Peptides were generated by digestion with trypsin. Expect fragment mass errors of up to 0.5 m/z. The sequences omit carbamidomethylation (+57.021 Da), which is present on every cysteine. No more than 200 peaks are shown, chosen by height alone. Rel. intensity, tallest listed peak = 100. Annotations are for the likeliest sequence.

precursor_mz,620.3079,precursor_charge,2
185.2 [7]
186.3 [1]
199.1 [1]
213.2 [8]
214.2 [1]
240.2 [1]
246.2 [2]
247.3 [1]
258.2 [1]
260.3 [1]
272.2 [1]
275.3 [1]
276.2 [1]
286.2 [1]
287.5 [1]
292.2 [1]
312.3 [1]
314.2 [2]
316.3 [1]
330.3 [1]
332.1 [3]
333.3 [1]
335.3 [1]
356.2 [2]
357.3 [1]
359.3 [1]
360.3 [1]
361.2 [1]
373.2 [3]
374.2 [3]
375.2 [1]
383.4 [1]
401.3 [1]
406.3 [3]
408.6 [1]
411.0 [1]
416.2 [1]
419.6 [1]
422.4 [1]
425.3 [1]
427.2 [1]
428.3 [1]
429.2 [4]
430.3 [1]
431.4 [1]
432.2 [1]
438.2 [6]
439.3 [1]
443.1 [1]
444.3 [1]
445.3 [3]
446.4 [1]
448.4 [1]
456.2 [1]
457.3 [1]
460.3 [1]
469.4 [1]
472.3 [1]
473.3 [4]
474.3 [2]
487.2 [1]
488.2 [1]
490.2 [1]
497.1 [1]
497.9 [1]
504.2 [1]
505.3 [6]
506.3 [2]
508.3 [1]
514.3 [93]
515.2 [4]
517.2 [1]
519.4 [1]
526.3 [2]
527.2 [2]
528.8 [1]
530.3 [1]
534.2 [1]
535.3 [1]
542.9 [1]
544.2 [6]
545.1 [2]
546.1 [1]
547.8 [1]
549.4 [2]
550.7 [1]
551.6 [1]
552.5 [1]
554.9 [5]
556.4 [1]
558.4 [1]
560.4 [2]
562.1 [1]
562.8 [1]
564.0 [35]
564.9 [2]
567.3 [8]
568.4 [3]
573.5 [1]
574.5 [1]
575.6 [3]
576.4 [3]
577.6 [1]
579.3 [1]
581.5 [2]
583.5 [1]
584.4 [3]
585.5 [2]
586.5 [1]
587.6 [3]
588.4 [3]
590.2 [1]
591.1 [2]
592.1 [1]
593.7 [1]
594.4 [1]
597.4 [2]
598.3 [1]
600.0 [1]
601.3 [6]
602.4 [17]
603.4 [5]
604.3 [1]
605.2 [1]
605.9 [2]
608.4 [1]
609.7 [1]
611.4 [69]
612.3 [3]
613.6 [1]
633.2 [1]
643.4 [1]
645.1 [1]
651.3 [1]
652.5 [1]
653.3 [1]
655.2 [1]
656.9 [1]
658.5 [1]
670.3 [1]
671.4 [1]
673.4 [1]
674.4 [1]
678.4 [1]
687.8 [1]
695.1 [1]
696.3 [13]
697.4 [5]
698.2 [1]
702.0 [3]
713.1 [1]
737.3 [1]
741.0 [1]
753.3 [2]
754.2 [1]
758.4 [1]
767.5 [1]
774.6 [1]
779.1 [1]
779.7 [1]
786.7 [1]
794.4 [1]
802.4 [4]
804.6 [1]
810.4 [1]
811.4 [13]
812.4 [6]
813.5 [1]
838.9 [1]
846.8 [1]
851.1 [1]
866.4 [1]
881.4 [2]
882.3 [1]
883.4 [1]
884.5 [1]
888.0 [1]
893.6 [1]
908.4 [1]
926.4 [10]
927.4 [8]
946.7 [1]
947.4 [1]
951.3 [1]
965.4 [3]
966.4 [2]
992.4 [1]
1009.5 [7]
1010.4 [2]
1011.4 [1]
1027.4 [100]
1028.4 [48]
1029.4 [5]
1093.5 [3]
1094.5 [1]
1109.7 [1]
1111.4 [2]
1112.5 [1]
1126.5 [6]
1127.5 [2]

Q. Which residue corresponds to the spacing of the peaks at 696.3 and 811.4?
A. They sit 115.1 apart, and that matches aspartate (D) (residue mass 115.0).

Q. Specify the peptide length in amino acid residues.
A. It contains 10 residues.

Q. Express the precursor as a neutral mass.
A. 1238.601 Da, found by subtracting 1.00728 from the m/z and multiplying the difference by 2.

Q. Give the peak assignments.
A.
- y3, 438.2
- y4, 567.3
- y5, 696.3
- y6, 811.4
- y6^2, 406.3
- y7, 926.4
- y8, 1027.4
- y8^2, 514.3
- y9, 1126.5
- y9^2, 564.0
- b2, 213.2
- b4, 429.2
- b5, 544.2
- b7, 802.4
- b8, 965.4
- b9, 1093.5
- y8-H2O, 1009.5
- a2, 185.2
- parent-H2O^2, 611.4
- b4 iso1, 430.3
- y3 iso1, 439.3
- b5 iso1, 545.1
- y4 iso1, 568.4
- y5 iso1, 697.4
- y6 iso1, 812.4
- b8 iso1, 966.4
- y8 iso1, 1028.4
- b9 iso1, 1094.5
- y9 iso1, 1127.5

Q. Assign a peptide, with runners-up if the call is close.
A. IVTDDEEYKK
Assignment confidence: confident

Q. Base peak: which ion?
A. m/z 1027.4: y8, the last 8 residues (TDDEEYKK), charge 1+.